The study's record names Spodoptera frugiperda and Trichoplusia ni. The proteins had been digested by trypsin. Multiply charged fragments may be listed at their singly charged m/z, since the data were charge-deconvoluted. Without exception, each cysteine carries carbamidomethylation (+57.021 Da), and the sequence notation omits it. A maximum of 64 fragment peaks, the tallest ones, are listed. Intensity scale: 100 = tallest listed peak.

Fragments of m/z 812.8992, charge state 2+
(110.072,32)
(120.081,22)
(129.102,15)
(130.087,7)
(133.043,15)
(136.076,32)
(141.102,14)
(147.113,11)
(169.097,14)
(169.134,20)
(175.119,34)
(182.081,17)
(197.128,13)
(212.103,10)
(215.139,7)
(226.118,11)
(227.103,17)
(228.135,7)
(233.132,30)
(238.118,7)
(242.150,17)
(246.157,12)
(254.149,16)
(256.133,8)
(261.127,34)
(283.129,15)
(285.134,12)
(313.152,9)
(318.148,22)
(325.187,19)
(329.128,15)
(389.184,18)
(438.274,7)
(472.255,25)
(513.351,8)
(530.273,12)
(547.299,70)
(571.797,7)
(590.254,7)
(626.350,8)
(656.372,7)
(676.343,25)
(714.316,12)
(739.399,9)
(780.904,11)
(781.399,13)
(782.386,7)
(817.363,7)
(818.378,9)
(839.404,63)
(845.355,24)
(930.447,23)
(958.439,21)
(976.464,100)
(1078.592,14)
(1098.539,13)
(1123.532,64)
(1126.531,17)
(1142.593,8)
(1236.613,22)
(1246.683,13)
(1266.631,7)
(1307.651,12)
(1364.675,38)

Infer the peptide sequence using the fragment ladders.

Given a precursor m/z of 812.8992 and a charge of 2+, the neutral mass equals 1623.784 Da.

We read the y series from the C-terminus, starting from water plus a proton (19.018):
y1 175.119: +156.101 = R
y? 547.299: +372.180 = unidentified residues
y? 676.343: +129.044 = E
y? 839.404: +163.061 = Y
y? 976.464: +137.060 = H
y? 1123.532: +147.068 = F
y? 1236.613: +113.081 = L/I
y? 1307.651: +71.038 = A
y? 1364.675: +57.024 = G
Step from the last y ion to MH+: 260.12 = a gap that fits L/I + M(+15.99), or P + Y (order open)

b series, read from the N-terminus, starting from a proton (1.007):
b2 261.127: +260.120 = a gap that fits L/I + M(+15.99), or P + Y (order open)
b3 318.148: +57.021 = G
b4 389.184: +71.036 = A

Result: {260.120}GALFHYE{372.180}R, incomplete where a mass is shown. L is written for L/I.

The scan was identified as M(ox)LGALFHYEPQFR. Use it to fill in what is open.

The gap of 260.120 is M(ox)L, calculated 260.119.
The gap of 372.180 is PQF, calculated 372.180.
Peptide mass: 1623.787 Da (calculated).

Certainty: very strong
Labelled peaks: y7 at 976.464; y4 at 547.299; y8 at 1123.532; y6 at 839.404; y11 at 1364.675; b2 at 261.127; y1 at 175.119; immonium H at 110.072; immonium Y at 136.076; a2 at 233.132; y5 at 676.343; y9 at 1236.613; immonium F at 120.081; b3 at 318.148; b4-CH4SO at 325.187; b4 at 389.184; int(LGA) at 242.150; int(EP) at 227.103; b3-CH4SO at 254.149; b2-CH4SO at 197.128; parent-CH4SO++ 13C at 781.399; int(FH) at 285.134; y4-NH3 at 530.273; y10 at 1307.651; int(PQ) at 226.118; parent-CH4SO++ at 780.904; b5-CH4SO at 438.274